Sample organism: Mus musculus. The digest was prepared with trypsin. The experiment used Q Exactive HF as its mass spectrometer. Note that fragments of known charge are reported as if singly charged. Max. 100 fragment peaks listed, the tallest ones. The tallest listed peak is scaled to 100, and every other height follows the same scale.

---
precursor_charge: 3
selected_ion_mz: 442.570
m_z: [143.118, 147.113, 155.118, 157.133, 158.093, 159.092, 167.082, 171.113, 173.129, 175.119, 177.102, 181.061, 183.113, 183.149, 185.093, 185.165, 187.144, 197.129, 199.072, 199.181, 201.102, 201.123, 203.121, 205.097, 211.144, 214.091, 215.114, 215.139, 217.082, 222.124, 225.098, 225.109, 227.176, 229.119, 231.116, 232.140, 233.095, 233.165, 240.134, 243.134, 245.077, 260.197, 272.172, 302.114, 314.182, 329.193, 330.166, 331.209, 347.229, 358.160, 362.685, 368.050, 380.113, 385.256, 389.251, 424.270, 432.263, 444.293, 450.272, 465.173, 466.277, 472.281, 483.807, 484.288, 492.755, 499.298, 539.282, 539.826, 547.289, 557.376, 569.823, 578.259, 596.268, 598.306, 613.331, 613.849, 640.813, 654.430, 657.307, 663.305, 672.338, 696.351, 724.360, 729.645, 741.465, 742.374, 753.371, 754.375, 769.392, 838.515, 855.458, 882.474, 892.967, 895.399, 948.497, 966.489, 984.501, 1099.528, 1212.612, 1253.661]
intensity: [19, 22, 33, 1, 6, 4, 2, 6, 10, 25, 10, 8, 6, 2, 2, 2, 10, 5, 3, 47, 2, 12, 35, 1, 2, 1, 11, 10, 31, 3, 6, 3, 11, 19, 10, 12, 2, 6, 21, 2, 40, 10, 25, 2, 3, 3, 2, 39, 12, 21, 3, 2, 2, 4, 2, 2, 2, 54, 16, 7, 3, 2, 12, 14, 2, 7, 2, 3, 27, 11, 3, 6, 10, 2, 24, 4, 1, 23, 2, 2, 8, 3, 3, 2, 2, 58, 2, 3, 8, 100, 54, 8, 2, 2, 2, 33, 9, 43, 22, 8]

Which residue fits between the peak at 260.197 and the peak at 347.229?
A gap of 87.032 fits serine (S), residue mass 87.032.

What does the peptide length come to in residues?
Peptide length = 11 residues.

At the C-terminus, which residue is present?
Lysine, written K.

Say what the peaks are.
{"y1": 147.113, "y2": 260.197, "y3": 347.229, "y4": 484.288, "y5": 613.331, "y6": 742.374, "y7": 855.458, "y8": 984.501, "y8++": 492.755, "y9": 1099.528, "y10": 1212.612, "b2": 227.176, "y4-H2O": 466.277, "y6-H2O": 724.360, "y6-H2O++": 362.685, "y8-H2O": 966.489, "a2": 199.181, "internal-LDE": 358.160}

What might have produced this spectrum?
  ILDEIEEHSIK | confident, 99%

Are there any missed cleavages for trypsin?
Zero.

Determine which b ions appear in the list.
b2.